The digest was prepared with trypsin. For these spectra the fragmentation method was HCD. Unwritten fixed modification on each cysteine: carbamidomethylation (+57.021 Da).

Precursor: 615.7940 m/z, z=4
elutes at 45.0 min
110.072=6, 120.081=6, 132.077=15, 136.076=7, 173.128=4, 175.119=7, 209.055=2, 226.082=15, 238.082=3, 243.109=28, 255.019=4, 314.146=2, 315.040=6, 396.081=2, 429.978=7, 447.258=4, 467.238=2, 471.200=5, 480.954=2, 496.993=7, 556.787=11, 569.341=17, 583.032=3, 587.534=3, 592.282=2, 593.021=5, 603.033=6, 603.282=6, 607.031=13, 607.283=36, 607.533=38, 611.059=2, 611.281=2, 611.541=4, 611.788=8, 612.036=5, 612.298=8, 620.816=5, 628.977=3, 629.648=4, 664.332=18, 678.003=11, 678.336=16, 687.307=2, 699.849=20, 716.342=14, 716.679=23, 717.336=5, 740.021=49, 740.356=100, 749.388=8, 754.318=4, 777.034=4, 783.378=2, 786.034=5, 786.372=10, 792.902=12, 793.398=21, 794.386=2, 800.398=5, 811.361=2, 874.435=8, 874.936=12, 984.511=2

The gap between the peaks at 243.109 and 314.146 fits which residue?
Gap of 71.037 observed, consistent with residue mass 71.037 for alanine (A).

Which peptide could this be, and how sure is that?
1) NQADFHYSVASQFQMHPTPVR: 0.99

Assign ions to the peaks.
110.072 -> imm(H), 120.081 -> imm(F), 136.076 -> imm(Y), 175.119 -> y1+, 226.082 -> b2-NH3+, 243.109 -> b2+, 314.146 -> b3+, 471.200 -> int ADFH, 556.787 -> y9++, 569.341 -> y5+, 611.541 -> p-NH3++++, 611.788 -> p-NH3++++ 13C, 612.036 -> p-NH3++++ 13C2, 612.298 -> y10-NH3++, 620.816 -> y10++, 628.977 -> y16+++, 664.332 -> y11++, 678.003 -> y17+++, 678.336 -> y17+++ 13C, 699.849 -> y12++, 716.342 -> y18+++, 716.679 -> y18+++ 13C, 740.021 -> y19+++, 740.356 -> y19+++ 13C, 749.388 -> y13++, 792.902 -> y14++, 793.398 -> y14++ 13C, 874.435 -> y15++, 874.936 -> y15++ 13C

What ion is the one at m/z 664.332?
m/z 664.332 = y11++; the last 11 residues (SQFQMHPTPVR), charge 2+.